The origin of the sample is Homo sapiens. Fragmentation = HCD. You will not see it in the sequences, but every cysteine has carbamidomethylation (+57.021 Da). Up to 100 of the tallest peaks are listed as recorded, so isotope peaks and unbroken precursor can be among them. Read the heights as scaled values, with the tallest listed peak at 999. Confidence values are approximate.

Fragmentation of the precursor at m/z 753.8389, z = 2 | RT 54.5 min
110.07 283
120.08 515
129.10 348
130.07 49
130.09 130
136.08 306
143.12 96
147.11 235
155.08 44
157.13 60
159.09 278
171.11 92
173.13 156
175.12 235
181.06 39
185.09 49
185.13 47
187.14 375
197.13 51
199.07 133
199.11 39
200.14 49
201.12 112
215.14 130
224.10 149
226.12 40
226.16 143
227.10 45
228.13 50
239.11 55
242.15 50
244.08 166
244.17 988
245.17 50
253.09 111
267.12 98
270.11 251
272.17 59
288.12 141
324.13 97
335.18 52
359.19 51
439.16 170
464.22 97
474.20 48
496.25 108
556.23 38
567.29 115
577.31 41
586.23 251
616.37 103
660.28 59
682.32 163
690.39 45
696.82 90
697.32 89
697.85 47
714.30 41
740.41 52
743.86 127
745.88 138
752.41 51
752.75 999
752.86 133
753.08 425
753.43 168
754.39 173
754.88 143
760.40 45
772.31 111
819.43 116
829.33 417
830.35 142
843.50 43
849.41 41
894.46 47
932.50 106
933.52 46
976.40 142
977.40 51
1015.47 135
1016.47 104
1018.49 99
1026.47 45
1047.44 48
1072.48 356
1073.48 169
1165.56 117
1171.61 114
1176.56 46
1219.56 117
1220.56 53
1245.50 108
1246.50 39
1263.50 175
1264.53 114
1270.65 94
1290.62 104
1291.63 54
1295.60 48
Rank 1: ESAFGWFDAHDPK
ID confidence: confident
Calculated mass: 1505.6575 Da
Precursor mass error: +3.8 ppm
Backbone bonds with an ion: 9 of 12
Species: Homo sapiens
Measured neutral mass: 1505.663 Da
Stretches of unproven order: E1-A3, W6-F7
Labelled peaks:
y2: 244.17
imm(F): 120.08
y9: 1072.48
y1-H2O: 129.10
imm(H): 110.07
imm(W): 159.09
b3-H2O: 270.11
y1: 147.11
b11: 1263.50
int DAHD: 439.16
y9 isotope: 1073.48
y6: 682.32
y2-H2O: 226.16
b3: 288.12
y8: 1015.47
b2-H2O: 199.07
y1-NH3: 130.09
y10: 1219.56
y5: 567.29
b11-H2O: 1245.50
y4: 496.25
y8 isotope: 1016.47
int DAH: 324.13
b6-H2O: 660.28
y10 isotope: 1220.56
y3: 359.19
y2 isotope: 245.17
b5-H2O: 474.20
b11-H2O isotope: 1246.50